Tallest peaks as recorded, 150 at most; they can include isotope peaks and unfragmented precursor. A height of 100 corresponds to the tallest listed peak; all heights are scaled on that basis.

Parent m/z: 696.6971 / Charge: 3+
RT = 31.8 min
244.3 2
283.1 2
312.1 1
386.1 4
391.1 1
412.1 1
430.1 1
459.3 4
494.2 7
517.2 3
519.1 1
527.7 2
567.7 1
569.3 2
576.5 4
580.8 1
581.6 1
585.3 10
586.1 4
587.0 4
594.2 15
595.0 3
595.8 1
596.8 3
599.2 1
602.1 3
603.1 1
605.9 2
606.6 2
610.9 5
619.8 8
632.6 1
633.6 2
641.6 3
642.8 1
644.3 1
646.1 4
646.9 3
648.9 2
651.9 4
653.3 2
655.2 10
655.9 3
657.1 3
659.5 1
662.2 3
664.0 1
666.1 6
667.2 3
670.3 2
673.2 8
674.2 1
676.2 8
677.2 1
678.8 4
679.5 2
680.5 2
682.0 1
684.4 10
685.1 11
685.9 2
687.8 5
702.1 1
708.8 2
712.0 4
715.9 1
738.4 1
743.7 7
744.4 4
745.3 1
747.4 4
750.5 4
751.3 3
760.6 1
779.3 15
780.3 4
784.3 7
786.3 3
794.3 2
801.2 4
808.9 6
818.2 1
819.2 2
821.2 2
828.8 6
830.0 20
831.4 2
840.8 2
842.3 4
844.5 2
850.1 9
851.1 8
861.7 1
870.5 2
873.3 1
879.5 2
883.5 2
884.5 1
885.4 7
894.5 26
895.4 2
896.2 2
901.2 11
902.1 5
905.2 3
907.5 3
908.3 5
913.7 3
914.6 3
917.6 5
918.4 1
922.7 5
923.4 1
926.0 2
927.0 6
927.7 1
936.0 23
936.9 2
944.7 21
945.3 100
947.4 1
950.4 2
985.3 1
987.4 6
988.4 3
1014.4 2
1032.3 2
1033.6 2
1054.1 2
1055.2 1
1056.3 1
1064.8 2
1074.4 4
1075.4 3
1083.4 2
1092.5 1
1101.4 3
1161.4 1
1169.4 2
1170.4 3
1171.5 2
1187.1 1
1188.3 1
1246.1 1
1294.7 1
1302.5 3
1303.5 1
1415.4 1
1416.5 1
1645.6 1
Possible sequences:
1. AKTEGDAIDLSHALAYTSPK - near certain
Molecular formula: C91H146N24O32
Mass error: +7.6 ppm
Bond coverage: 15 of 19
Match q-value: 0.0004
Protein's organism: Trichococcus patagoniensis
Order taken from the database: A1-K2, T17-K20
Interpreted peaks: b3-H2O 283.1 | y9 2+ 494.2 | y11-H2O 2+ or b6-NH3 585.3 | y11 2+ 594.2 | b6 602.1 | b6 M+1 603.1 | b12 2+ 619.8 | y12 2+ 651.9 | b13 2+ or b7-H2O 655.2 | y6 666.1 | y6 M+1 667.2 | b7 673.2 | b7 M+1 674.2 | y14 2+ 743.7 | b15 2+ 747.4 | y7 779.3 | y7 M+1 780.3 | b8 786.3 | y15 2+ 801.2 | b16 2+ 828.8 | y16 2+ 830.0 | y17 2+ 894.5 | b9 901.2 | b9 M+1 902.1 | y18-H2O 2+ 936.0 | y18 2+ 945.3 | y9 987.4 | y9 M+1 988.4 | y10 1074.4 | y10 M+1 1075.4 | b11-H2O 1083.4 | b11 1101.4 | y12 1302.5 | y12 M+1 1303.5

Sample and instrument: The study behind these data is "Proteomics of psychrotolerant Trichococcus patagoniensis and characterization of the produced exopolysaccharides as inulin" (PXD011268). The sample under study is from Trichococcus patagoniensis. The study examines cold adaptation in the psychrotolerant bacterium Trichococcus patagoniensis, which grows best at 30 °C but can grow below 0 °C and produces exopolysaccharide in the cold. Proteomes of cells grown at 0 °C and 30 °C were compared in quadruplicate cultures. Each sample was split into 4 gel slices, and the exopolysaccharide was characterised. The sample: strain: DSM 18806T; material: cells; treatment: growth at 0 °C; extract: French press lysate, in-gel tryptic digest; fraction: gel slice c. Digestion enzyme: trypsin. Mass spectrometer: LTQ Orbitrap. Fragmentation method: CID. MS2 resolution: low (0.5 m/z tolerance).